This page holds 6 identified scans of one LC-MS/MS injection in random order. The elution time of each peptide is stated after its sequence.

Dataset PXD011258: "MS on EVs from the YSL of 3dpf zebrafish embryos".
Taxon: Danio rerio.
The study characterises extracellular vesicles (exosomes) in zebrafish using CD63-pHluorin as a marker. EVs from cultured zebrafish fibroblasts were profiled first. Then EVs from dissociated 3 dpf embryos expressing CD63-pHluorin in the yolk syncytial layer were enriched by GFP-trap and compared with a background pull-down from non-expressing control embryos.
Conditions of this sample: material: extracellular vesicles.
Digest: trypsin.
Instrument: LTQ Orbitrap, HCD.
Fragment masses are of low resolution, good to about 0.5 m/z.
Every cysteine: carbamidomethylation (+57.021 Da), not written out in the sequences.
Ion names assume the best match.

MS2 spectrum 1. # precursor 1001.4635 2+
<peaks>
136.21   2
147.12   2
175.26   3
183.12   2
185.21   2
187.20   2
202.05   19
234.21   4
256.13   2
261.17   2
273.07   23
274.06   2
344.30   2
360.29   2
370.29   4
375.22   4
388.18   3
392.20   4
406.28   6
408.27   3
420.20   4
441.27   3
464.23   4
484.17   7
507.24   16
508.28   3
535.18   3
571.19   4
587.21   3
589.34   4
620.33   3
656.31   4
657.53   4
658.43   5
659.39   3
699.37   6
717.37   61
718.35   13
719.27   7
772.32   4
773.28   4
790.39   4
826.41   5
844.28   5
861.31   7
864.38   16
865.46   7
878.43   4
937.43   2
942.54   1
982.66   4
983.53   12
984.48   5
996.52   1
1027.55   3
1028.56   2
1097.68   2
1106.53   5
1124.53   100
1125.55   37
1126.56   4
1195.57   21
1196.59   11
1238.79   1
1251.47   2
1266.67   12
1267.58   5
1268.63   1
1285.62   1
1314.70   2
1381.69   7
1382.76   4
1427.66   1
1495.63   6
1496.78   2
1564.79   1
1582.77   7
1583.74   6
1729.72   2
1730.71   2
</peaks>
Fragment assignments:
ion	m/z
y1 +K	147.12
y2 +S	234.21
y4 +GD	406.28
y6 +LT	620.33
y7 +P	717.37
y8 +F	864.38
y9 +Y	1027.55
y10 +P	1124.53
y11 +A	1195.57
y12 +A	1266.67
y13 +D	1381.69
y15 +SN	1582.77
b2 +SN	202.05
b3 +A	273.07
b4 +F	420.20
b9	878.43
b12 +PYF	1285.62
y4-H2O	388.18
y7-H2O	699.37
y10-H2O	1106.53
b3-NH3	256.13
b8-NH3	790.39
b9-NH3	861.31
a4	392.20
y5 or b5	507.24
y9 M+1	1028.56
y10 M+1	1125.55
y11 M+1	1196.59
y13 M+1	1382.76
y15 M+1	1583.74
Interpretation: SNAFSNDAAPYFPLTGDSK
Probability correct: 99%
Eluted at 90.9 min

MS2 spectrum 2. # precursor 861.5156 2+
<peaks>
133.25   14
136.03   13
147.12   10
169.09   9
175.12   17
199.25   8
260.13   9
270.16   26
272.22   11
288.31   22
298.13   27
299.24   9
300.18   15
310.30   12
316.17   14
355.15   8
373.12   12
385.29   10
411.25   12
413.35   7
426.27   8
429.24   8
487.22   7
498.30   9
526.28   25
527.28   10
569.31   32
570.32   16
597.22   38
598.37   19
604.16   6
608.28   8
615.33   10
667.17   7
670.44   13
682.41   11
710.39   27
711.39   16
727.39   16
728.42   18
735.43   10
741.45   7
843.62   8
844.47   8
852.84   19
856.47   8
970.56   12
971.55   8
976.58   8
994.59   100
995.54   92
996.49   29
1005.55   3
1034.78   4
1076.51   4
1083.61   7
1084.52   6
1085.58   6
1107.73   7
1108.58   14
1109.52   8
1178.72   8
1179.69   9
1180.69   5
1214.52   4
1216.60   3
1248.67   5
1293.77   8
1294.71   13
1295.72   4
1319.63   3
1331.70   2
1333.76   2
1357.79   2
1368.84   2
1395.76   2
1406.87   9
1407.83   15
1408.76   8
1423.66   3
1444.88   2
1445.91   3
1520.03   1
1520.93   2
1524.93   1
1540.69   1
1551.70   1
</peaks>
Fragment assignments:
ion	m/z
y1 +K	147.12
y2 +I	260.13
y3 +I	373.12
y5 +PV	569.31
y6 +T	670.44
y7 +G	727.39
y10 +PAV	994.59
y11 +L	1107.73
y12 +A	1178.72
y13 +D	1293.77
y14 +L	1406.87
b2 +W[Oxidation]L	316.17
b3 +L	429.24
b5 +DA	615.33
b6 +L	728.42
y10-H2O	976.58
b2-H2O	298.13
b3-H2O	411.25
b4-H2O	526.28
b5-H2O	597.22
b13-H2O	1331.70
b14-H2O	1444.88
a1	175.12
b6-H2O or y7-NH3	710.39
b4-H2O M+1	527.28
y5 M+1	570.32
b5-H2O M+1	598.37
Interpretation: W[Oxidation]LLDALPAVGTPVIIK
Probability correct: 90%
Eluted at 112.4 min

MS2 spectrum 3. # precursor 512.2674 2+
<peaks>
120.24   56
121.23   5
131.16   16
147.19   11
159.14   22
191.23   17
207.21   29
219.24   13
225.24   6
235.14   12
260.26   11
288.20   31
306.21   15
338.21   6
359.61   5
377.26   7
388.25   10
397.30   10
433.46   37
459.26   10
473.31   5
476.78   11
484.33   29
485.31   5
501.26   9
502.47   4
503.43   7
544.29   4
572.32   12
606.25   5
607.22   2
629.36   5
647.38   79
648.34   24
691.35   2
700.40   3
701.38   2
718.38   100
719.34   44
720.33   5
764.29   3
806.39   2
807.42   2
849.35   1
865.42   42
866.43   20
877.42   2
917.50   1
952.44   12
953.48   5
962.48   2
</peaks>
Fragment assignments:
ion	m/z
y1 +K	147.19
y2 +I	260.26
y3 +H	397.30
y4 +S	484.33
y5 +Y	647.38
y6 +A	718.38
y7 +F	865.42
y7 2+	433.46
y8 +S	952.44
y8 2+	476.78
b2 +AS	159.14
b3 +F	306.21
b4 +A	377.26
b7 +YSH	764.29
b8 +I	877.42
y5-H2O	629.36
y6-H2O	700.40
b3-H2O	288.20
a2	131.16
parent-H2O 2+	503.43
immonium F	120.24
y4 M+1	485.31
y5 M+1	648.34
y6 M+1	719.34
y7 M+1	866.43
y8 M+1	953.48
Interpretation: ASFAYSHIK
Probability correct: 99%
Eluted at 42.0 min

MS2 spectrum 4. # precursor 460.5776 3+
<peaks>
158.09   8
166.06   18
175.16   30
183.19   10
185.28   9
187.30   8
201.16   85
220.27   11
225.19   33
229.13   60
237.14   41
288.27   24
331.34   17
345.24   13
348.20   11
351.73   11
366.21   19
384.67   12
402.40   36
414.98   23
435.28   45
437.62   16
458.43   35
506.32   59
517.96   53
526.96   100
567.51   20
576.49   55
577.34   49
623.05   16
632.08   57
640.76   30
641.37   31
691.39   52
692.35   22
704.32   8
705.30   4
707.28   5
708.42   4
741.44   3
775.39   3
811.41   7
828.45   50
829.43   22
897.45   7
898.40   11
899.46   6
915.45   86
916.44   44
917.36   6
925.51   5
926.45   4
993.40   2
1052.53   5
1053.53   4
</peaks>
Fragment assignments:
ion	m/z
y1 +R	175.16
y2 +I	288.27
y3 +F	435.28
y4 +A	506.32
y5 +A	577.34
y6 +N	691.39
y7 +H	828.45
y7 2+	414.98
y8 +S	915.45
y8 2+	458.43
y9 +H	1052.53
y9 2+	526.96
y9 3+	351.73
y10 2+ +V	576.49
y10 3+	384.67
y11 2+ +E	640.76
b2 +VE	229.13
b6 2+	345.24
b7 2+ +N	402.40
b8 2+ +A	437.62
y1-NH3	158.09
y7-NH3	811.41
y8-H2O	897.45
y10-H2O 2+	567.51
a2	201.16
y6 M+1	692.35
y7 M+1	829.43
y8 M+1	916.44
y9 M+1	1053.53
Interpretation: VEVHSHNAAFIR
Probability correct: 99%
Eluted at 36.4 min

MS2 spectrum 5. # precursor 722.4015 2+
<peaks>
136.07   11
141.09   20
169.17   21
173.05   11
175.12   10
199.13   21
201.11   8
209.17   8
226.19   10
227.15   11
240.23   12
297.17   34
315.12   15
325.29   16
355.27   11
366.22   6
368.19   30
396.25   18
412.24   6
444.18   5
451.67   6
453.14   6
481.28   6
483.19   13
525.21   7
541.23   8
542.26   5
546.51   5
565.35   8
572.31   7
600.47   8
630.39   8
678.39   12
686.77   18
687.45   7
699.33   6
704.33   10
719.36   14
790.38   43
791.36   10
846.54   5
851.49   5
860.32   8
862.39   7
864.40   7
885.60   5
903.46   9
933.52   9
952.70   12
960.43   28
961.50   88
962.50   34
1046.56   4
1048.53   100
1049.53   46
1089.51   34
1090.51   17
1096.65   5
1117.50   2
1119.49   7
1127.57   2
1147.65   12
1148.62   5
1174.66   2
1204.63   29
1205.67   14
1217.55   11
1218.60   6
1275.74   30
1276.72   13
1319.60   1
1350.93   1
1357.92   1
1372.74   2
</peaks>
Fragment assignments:
ion	m/z
y1 +R	175.12
y4 +NLY	565.35
y5 +L	678.39
y7 +SV	864.40
y8 +P	961.50
y8 2+	481.28
y9 +S	1048.53
y10 +V	1147.65
y11 +G	1204.63
y12 +A	1275.74
y13 +P	1372.74
b2 +AP	169.17
b3 +A	240.23
b4 +G	297.17
b5 +V	396.25
b6 +S	483.19
y7-H2O	846.54
b12-NH3	1089.51
a2	141.09
a5	368.19
a10	851.49
immonium Y	136.07
y8 M+1	962.50
y9 M+1	1049.53
b12-NH3 M+1	1090.51
y10 M+1	1148.62
y11 M+1	1205.67
y12 M+1	1276.72
Interpretation: APAGVSPSVLNLYR
Probability correct: 99%
Eluted at 84.0 min

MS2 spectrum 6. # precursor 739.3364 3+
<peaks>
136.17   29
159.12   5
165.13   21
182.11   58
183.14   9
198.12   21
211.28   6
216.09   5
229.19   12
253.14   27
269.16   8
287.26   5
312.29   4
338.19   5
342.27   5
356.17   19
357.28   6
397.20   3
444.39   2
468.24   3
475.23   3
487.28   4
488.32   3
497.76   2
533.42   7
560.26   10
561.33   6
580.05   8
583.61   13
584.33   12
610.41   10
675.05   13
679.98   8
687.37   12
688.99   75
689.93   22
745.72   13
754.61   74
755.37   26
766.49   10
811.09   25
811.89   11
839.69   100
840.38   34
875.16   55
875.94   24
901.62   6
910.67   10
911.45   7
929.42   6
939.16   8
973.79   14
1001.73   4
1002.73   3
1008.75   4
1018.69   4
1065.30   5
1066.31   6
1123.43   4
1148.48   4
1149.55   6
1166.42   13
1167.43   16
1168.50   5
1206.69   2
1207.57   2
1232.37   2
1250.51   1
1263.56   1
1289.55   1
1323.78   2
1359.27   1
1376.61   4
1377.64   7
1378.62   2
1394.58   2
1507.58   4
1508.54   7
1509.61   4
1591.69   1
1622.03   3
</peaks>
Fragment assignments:
ion	m/z
y1 +Y	182.11
y2 +A	253.14
y4 +GS	397.20
y5 +A	468.24
y9	840.38
b3 +AFH	356.17
b4 +M	487.28
b8	1065.30
b8 2+	533.42
b9 +T	1166.42
b10 +P	1263.56
b11 +L	1376.61
b11 2+	688.99
b12 +M	1507.58
b12 2+	754.61
b13 2+ +I	811.09
b14 2+ +G	839.69
b14 3+	560.26
b15 2+ +A	875.16
b16 2+ +A	910.67
b17 2+ +G	939.16
b3-H2O	338.19
b9-H2O	1148.48
b11-H2O 2+	679.98
b15 3+ or b9 2+	583.61
immonium Y	136.17
b3 M+1	357.28
Interpretation: AFHMDYYHTPLMIGAAGSAY
Probability correct: 99%
Eluted at 102.4 min